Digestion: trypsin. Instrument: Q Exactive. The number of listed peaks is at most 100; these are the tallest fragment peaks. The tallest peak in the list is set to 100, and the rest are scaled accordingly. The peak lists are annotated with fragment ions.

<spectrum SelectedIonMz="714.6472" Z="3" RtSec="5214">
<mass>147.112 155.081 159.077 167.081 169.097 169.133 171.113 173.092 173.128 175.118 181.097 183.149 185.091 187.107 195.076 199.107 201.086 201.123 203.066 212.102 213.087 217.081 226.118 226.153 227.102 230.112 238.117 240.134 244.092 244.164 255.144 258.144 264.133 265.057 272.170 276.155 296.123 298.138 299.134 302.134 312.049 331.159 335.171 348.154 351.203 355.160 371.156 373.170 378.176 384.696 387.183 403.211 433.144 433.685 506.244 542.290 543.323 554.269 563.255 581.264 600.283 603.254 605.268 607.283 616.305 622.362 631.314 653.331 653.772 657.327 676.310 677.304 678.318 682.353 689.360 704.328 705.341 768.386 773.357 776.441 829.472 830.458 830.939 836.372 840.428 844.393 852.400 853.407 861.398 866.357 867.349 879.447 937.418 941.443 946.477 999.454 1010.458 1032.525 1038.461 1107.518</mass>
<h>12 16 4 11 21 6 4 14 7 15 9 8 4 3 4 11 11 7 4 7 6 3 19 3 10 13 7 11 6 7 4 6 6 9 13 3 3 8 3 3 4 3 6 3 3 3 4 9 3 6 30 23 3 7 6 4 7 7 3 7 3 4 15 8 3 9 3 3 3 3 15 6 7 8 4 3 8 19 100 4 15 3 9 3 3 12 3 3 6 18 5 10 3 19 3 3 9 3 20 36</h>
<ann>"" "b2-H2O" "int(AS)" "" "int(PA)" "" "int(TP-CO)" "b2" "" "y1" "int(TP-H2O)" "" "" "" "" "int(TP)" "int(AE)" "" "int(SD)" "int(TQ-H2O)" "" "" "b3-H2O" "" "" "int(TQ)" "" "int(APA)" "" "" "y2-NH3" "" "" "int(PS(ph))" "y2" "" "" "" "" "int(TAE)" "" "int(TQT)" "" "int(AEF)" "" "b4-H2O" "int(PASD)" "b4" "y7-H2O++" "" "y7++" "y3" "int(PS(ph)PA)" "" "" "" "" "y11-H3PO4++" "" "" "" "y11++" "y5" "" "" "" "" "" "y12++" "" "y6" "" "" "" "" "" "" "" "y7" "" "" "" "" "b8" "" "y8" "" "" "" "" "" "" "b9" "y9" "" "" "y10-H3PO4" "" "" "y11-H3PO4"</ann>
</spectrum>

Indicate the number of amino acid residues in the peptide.
The peptide has 20 residues.

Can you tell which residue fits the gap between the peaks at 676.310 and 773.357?
The gap equals 97.047 and corresponds to proline (P), which has a residue mass of 97.053.

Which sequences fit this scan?
ATAEFSTQTPS(ph)PAPASDMPR
Match confidence: confident, 99%

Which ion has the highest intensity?
The signal at m/z 773.357 corresponds to y7, namely the last 7 residues (PASDMPR), charge 1+.

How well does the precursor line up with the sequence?
The calculated value is m/z 714.6452, and the resulting error is +2.9 ppm.